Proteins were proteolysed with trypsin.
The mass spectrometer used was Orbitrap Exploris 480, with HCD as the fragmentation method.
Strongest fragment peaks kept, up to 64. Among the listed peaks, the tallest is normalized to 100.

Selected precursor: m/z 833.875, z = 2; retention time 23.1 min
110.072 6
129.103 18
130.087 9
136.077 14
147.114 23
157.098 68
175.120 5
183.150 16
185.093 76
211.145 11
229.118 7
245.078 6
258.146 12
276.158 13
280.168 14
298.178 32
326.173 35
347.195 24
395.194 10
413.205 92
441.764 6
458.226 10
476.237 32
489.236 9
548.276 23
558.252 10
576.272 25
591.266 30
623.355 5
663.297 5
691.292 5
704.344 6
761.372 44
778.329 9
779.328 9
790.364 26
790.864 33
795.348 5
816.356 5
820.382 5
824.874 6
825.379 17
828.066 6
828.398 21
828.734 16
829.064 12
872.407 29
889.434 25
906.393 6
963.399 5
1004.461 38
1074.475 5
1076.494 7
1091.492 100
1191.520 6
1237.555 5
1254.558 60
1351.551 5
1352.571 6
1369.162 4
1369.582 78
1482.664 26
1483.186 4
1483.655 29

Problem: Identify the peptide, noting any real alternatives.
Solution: SPLDYSDQGLDEAEK (highly likely)

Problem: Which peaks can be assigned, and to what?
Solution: 1091.492 [y10]; 413.205 [b4]; 1369.582 [y12]; 185.093 [b2]; 157.098 [a2]; 1254.558 [y11]; 761.372 [y7]; 1004.461 [y9]; 326.173 [int(PLD)]; 790.864 [y14(2+) isotope]; 476.237 [y4]; 298.178 [b3]; 591.266 [y5]; 1483.655 [y13 isotope]; 872.407 [y8-NH3]; 790.364 [y14(2+)]; 1482.664 [y13]; 889.434 [y8]; 576.272 [b5]; 347.195 [y3]; 147.114 [y1]; 548.276 [a5]; 129.103 [y1-H2O]; 183.150 [int(PL-CO)]; 280.168 [b3-H2O]; 136.077 [Y immonium]; 276.158 [y2]; 258.146 [y2-H2O]; 211.145 [int(PL)]; 395.194 [b4-H2O]; 458.226 [y4-H2O]; 558.252 [b5-H2O]; 130.087 [y1-NH3]; 778.329 [b7]; 489.236 [int(PLDY)]; 1076.494 [b10]; 229.118 [int(LD)]; 824.874 [precursor-H2O(2+)]; 704.344 [y6]; 1352.571 [y12-NH3]; 245.078 [int(DE)]; 906.393 [b8]; 1191.520 [b11]; 663.297 [b6]; 1074.475 [y10-NH3]

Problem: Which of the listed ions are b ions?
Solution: b2, b3, b4, b5, b6, b7, b8, b10 and b11.